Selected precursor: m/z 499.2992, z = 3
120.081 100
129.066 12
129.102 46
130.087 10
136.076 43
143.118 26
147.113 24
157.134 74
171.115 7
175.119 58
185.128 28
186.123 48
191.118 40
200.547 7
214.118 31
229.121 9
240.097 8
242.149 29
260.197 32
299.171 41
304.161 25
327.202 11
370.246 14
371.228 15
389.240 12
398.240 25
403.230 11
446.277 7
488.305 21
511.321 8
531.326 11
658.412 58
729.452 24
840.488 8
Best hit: ALNVLQQAGLVELK (99%)
Molecular formula: C67H118N18O20
Calculated monoisotopic mass: 1494.8770 Da
Precursor error: -0.8 ppm
Explained intensity: 65%
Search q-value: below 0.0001
Precursor neutral mass: 1494.876 Da
Order taken from the database: A1-L2, G9-L10
Interpreted peaks: internal AG at 129.066, y1-H2O at 129.102, y1-NH3 at 130.087, internal GL-CO at 143.118, y1 at 147.113, a2 at 157.134, internal GL at 171.115, b2 at 185.128, internal NV-CO at 186.123, internal NV at 214.118, internal LQ at 242.149, y2 at 260.197, b3 at 299.171, internal LNV at 327.202, a4 at 370.246, y3-H2O at 371.228, y3 at 389.240, b4 at 398.240, y4 at 488.305, b5 at 511.321, y6 at 658.412, y7 at 729.452, y8-NH3 at 840.488

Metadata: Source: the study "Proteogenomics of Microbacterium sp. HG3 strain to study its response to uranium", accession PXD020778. Sample from Microbacterium sp. Sample conditions: strain: HG3. Cleaved with trypsin. The mass spectrometer was Q Exactive HF.